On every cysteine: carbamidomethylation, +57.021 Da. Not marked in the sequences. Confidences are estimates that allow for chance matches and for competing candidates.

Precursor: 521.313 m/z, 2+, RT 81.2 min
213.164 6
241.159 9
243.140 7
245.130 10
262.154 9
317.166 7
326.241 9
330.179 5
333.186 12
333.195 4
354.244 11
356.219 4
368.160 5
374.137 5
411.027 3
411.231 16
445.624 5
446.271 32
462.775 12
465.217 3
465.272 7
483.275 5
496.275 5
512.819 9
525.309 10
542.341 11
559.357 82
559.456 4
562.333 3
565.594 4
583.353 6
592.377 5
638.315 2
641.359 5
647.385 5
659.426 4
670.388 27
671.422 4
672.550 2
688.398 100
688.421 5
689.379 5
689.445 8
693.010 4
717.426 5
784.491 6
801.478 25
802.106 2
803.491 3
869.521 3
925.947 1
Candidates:
1) (fo)-VLIEILASR 45%
2) (fo)-VIIEILASR 45%
Mass alone cannot separate the I and L versions.
Measured neutral mass: 1040.611 Da
Peak annotations for the leading candidate:
213.164 → a2+
241.159 → b2+
262.154 → y2+
326.241 → a3+
333.186 → y3+
354.244 → b3+
356.219 → int. LIE
446.271 → y4+
465.272 → b4-H2O+
483.275 → b4+
542.341 → y5-NH3+
559.357 → y5+
670.388 → y6-H2O+
688.398 → y6+
801.478 → y7+

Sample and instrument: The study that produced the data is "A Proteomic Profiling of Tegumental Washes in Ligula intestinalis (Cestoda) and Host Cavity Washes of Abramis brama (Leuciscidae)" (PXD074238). Conditions of this sample: extract: PBS wash with protease inhibitors. Digestion protease: trypsin. MS used: timsTOF Pro.